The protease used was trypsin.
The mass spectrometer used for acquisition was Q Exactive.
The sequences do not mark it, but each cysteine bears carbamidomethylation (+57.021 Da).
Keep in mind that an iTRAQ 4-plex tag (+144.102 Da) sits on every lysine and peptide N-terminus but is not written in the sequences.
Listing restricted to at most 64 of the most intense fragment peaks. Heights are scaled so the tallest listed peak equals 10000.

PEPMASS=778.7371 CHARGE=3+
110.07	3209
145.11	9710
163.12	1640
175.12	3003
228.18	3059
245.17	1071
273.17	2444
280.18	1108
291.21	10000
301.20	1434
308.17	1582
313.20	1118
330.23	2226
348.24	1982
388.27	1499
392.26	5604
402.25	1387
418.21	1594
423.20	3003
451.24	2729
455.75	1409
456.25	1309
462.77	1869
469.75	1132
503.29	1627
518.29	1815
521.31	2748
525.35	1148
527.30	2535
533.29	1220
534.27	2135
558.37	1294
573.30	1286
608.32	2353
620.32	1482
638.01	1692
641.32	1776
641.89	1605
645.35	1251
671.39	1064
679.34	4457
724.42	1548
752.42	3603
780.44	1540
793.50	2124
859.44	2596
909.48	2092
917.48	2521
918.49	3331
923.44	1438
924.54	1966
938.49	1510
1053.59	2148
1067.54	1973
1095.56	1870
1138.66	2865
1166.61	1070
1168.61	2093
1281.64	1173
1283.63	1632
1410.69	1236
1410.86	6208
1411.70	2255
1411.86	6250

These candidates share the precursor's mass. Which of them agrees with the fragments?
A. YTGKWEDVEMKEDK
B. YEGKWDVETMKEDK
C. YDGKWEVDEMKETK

Which one? C, YDGKWEVDEMKETK. Matches among the b and y ions: 5 for A, 6 for B and 20 for C.

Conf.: 90%
Marked peaks: 291.21: y1 +K | 392.26: y2 +T | 521.31: y3 +E | 793.50: y4 +K | 924.54: y5 +M | 462.77: y5++ | 1053.59: y6 +E | 527.30: y6++ | 1168.61: y7 +D | 638.01: y12+++ | 308.17: b1 +Y | 423.20: b2 +D | 752.42: b4 +GK | 938.49: b5 +W | 469.75: b5++ | 1067.54: b6 +E | 534.27: b6++ | 1166.61: b7 +V | 1281.64: b8 +D | 641.32: b8++ | 1410.69: b9 +E | 503.29: y3-H2O | 518.29: y6-H2O++ | 280.18: a1 | 724.42: a4 | 533.29: internal EMK | 645.35: internal GKWE | 145.11: tag ion